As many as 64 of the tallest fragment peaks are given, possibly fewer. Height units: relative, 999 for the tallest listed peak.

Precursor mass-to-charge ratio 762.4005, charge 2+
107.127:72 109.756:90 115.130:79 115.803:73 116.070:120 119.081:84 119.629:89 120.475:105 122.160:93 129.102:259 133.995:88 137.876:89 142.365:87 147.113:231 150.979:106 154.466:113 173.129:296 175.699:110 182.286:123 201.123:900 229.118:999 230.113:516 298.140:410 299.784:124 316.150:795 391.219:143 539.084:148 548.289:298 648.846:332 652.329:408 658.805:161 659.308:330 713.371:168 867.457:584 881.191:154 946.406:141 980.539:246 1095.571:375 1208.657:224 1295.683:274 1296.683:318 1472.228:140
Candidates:
1. VESLDISKFNTE(+14.02)K | 90%
Modified residues: methylation on E12
Molecular formula: C67H110N16O24
Precursor error: -0.9 ppm
Explained intensity: 62%
Observed mass: 1522.786 Da
Stretches of unproven order: V1-E2, S7-K8, F9-N10, T11-E12
Peak assignments: y1-18 (129.10), y1 (147.11), a2 (201.12), b2 (229.12), b3-18 (298.14), b3 (316.15), y3 (391.22), y9(2+) (548.29), y5 (652.33), y7 (867.46), y8 (980.54), y9 (1095.57), y10 (1208.66), y11 (1295.68), y11 13C (1296.68)

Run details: The sample material stems from Prevotella intermedia ATCC 25611 = DSM 20706. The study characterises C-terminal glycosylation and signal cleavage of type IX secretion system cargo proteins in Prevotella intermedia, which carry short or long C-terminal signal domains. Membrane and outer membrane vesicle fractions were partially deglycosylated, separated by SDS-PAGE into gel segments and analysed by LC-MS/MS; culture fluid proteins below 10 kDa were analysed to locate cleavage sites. The sample: strain: ATCC 25611; medium: brain-heart infusion and tryptic soy broth with hemin, vitamin K and cysteine; time: 24 h growth. Digest: trypsin. Instrument used: Orbitrap Fusion Lumos.